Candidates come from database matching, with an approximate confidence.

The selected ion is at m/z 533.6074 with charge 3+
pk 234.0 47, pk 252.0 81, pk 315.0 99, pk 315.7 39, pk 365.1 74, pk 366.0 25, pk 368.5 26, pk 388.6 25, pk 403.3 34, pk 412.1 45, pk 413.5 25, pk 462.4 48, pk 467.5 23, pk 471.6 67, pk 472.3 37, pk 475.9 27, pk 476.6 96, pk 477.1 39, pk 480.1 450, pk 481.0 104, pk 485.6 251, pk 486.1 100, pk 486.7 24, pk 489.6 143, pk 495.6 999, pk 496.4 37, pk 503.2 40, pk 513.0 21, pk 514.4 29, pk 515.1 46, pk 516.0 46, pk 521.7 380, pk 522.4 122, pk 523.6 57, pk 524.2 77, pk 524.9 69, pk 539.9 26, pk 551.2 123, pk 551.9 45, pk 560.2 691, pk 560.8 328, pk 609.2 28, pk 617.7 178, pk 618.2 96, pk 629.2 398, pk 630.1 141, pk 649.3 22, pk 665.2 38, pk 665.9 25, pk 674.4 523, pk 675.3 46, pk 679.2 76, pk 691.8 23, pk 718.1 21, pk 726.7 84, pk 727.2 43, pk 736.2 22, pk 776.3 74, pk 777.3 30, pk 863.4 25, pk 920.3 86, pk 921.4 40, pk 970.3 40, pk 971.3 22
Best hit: GGHLDAKGSFPWQAK [0.99]
Mods: none; Chemical formula: C73H107N21O20; Monoisotopic mass: 1597.8001 Da; Precursor error: +0.2 ppm; Cleavages seen: 10 of 14; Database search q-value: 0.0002; Observed mass: 1597.800 Da; Cleavage: one end was not made by the enzyme; Stretches of unproven order: P11-A14
Labelled peaks: [(629.2, "y5"), (315.0, "y5++"), (776.3, "y6"), (863.4, "y7"), (920.3, "y8"), (560.2, "y10++"), (617.7, "y11++"), (674.4, "y12++"), (495.6, "y13+++"), (252.0, "b3"), (365.1, "b4"), (480.1, "b5"), (551.2, "b6"), (679.2, "b7"), (736.2, "b8"), (970.3, "b10"), (485.6, "b10++"), (726.7, "b14++"), (234.0, "b3-H2O"), (476.6, "b10-H2O++"), (366.0, "b4 M+1"), (481.0, "b5 M+1"), (630.1, "y5 M+1"), (777.3, "y6 M+1"), (921.4, "y8 M+1"), (971.3, "b10 M+1")]

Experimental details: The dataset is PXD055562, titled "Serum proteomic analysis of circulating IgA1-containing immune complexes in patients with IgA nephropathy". organism=Homo sapiens. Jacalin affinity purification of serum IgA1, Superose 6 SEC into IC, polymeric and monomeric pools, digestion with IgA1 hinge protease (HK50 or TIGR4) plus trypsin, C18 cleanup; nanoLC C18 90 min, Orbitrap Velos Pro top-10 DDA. Proteolysis: trypsin. Which instrument? LTQ Orbitrap Velos. Fragment tolerance: 0.5 m/z.